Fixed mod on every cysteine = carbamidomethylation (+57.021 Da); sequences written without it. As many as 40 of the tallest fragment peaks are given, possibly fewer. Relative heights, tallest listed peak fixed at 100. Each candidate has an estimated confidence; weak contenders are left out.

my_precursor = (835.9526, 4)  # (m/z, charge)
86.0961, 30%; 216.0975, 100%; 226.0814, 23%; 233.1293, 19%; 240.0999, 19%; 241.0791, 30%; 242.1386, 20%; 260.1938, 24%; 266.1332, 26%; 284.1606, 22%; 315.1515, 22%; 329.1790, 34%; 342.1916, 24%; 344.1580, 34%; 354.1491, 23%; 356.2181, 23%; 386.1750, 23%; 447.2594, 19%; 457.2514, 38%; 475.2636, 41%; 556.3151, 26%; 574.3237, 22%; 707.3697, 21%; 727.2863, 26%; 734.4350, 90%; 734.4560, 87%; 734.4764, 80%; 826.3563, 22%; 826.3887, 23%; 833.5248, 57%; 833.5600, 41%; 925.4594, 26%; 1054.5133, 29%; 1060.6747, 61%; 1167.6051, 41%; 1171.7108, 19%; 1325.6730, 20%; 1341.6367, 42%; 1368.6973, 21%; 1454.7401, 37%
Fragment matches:
mz,ion
260.1938,y2 +IK
734.4350,y6
833.5248,y7 +V
216.0975,b2 +TN
329.1790,b3 +L
1454.7401,y25-NH3++
826.3887,b15-H2O++
86.0961,imm(L/I)
First choice: TNLSTVSDCVHQVVELLQEQNIVPYTIIK
Match confidence: 0.60

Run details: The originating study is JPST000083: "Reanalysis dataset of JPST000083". The sample derives from Homo sapiens. Recorded for this sample: strain: 414C2 induced pluripotent stem cell line; material: cells. The peptides result from digestion with trypsin. Instrument of acquisition: TripleTOF 5600.